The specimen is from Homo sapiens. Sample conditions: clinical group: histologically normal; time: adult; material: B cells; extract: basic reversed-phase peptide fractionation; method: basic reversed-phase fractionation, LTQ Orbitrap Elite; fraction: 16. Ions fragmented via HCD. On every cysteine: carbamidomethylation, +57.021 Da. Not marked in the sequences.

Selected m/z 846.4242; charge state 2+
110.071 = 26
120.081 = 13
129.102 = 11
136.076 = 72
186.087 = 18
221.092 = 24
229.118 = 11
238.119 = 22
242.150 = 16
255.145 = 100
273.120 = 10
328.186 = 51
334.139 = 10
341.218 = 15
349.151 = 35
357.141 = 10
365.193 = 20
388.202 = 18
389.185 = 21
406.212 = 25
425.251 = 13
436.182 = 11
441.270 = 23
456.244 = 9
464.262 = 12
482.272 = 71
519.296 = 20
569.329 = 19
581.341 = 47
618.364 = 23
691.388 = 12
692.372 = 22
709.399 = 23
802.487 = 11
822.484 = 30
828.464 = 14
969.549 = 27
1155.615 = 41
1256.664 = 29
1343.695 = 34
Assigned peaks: 255.145 is y2, 136.076 is imm. Y, 482.272 is y5, 581.341 is y6, 1155.615 is y11, 349.151 is b3, 1343.695 is y13, 822.484 is y8, 1256.664 is y12, 969.549 is y9, 110.071 is imm. H, 221.092 is b2, 709.399 is y7, 692.372 is y7-NH3, 365.193 is int. GGIH, 186.087 is int. GQ, 242.150 is int. LQ, 341.218 is int. LQV, 425.251 is y4, 120.081 is imm. F, 436.182 is b4, 334.139 is int. GEF, 273.120 is int. GQS
Proposed peptides:
* YGQSTGEFLQVGGIHV | 99%
Calculated monoisotopic mass: 1690.8315 Da
Error: +1.4 ppm
Explained intensity: 69%
Bond coverage: 11 of 15
Protein match: 5'-nucleotidase (NT5E, P21589)
Neutral mass: 1690.834 Da
Order taken from the database: Y1-G2, G6-E7, G13-I14, H15-V16